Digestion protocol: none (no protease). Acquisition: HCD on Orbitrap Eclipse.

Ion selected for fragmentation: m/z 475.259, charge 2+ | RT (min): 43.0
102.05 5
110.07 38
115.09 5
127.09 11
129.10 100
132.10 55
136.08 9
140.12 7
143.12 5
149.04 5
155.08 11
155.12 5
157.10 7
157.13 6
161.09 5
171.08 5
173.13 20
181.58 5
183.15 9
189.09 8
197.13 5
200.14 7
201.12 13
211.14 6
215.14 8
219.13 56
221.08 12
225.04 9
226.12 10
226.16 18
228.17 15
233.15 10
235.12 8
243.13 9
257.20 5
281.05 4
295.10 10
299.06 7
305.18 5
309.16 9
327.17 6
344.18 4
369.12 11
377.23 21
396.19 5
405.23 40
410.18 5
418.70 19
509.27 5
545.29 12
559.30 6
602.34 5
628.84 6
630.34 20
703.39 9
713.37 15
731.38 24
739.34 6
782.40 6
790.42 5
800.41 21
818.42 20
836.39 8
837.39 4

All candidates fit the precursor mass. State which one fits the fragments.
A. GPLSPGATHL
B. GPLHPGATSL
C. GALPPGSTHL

B (GPLHPGATSL). In terms of matched b and y ions, the counts are 4 for A, 9 for B and 2 for C.

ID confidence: 99%
Identified fragments: 219.13 [y2]; 132.10 [y1]; 405.23 [b4]; 110.07 [H immonium]; 731.38 [b8]; 800.41 [b9-H2O]; 377.23 [a4]; 818.42 [b9]; 630.34 [b7]; 713.37 [b8-H2O]; 201.12 [y2-H2O]; 545.29 [y6]; 127.09 [a2]; 155.08 [b2]; 226.12 [int. PGA]; 183.15 [int. PL-CO]; 703.39 [a8]; 189.09 [int. TS]; 235.12 [int. HP]; 327.17 [int. PGAT]; 211.14 [int. PL]; 559.30 [b6]; 171.08 [int. TS-H2O]; 161.09 [int. TS-CO]; 602.34 [a7]; 790.42 [a9]